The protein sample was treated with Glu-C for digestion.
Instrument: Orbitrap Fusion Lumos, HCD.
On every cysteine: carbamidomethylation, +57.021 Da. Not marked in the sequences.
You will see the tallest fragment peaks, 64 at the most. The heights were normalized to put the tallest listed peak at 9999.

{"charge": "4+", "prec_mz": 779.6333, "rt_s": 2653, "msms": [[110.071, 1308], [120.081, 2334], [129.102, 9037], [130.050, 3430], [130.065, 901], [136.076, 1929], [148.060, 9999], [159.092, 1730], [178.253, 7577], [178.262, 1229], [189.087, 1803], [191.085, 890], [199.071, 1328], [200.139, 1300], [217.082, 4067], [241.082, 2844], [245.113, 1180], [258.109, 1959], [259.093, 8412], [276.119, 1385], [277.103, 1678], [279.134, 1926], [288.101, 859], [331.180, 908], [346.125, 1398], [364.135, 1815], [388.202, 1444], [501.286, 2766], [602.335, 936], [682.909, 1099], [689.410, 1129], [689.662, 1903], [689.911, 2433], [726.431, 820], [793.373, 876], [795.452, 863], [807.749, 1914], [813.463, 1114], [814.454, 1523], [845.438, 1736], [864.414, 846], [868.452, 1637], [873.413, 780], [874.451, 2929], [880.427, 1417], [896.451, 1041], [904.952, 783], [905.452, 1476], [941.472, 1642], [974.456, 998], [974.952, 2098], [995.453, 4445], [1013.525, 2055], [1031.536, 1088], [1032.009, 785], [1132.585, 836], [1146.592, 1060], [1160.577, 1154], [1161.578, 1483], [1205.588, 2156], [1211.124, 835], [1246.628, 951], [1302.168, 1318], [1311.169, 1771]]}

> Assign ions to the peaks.
148.060 [y1 +E]; 277.103 [y2 +E]; 364.135 [y3 +S]; 331.180 [b3 +MAK]; 388.202 [b4 +G]; 501.286 [b5 +I]; 602.335 [b6 +T]; 880.427 [b8 +YD]; 995.453 [b9 +D]; 1205.588 [b11 +PI]; 904.952 [b16++]; 1161.578 [b20++]; 1211.124 [b21++ +V]; 807.749 [b21+++]; 845.438 [b22+++ +L]; 1311.169 [b23++ +S]; 874.451 [b23+++]; 130.050 [y1-H2O]; 259.093 [y2-H2O]; 346.125 [y3-H2O]; 1302.168 [b23-H2O++]; 189.087 [int(TS)]; 199.071 [int(SE-H2O)]; 200.139 [int(AK)]; 217.082 [int(SE)]; 726.431 [int(PPRYVL)]; 136.076 [imm Y]; 159.092 [imm W]; 905.452 [b16++ isotope]

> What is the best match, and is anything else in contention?
MAKGITYDDPIKTSWTPPRYVLSMSEE (prob. 0.99)

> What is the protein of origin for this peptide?
Probable ATP-dependent RNA helicase DDX41 (DDX41, Q9UJV9), residues 132 to 158.